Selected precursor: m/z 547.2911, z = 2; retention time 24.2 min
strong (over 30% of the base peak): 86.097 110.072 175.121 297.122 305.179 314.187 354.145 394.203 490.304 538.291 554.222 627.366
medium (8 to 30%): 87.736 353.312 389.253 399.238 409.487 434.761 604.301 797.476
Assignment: [-17.0265]-QNAGIHTTIR
Confidence: 99%
Molecular formula: C46H76N16O15
Calculated mass: 1092.5676 Da
Intensity explained: 81%
Observed mass: 1092.568 Da
Order taken from the database: Q1-N2, T8-I9
Matched peaks: imm. L/I at 86.097, imm. H at 110.072, y1 at 175.121, b3 at 297.122, y5-H2O 2+ at 305.179, y5 2+ at 314.187, b4 at 354.145, y3 at 389.253, y7 2+ at 399.238, y8 2+ at 434.761, y4 at 490.304, p-H2O 2+ at 538.291, b6 at 604.301, y5 at 627.366, y7 at 797.476

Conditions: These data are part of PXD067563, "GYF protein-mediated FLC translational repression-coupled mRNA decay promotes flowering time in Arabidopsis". Organism of origin: Arabidopsis thaliana. Conditions of this sample: material: seedlings; time: 1 week old; genotype: wild type; treatment: GFP-Trap pull-down; extract: GFP-Trap immunoprecipitate, on-bead digest. Proteins were cut into peptides with trypsin. MS2 spectra: HCD, acquired on Orbitrap Eclipse.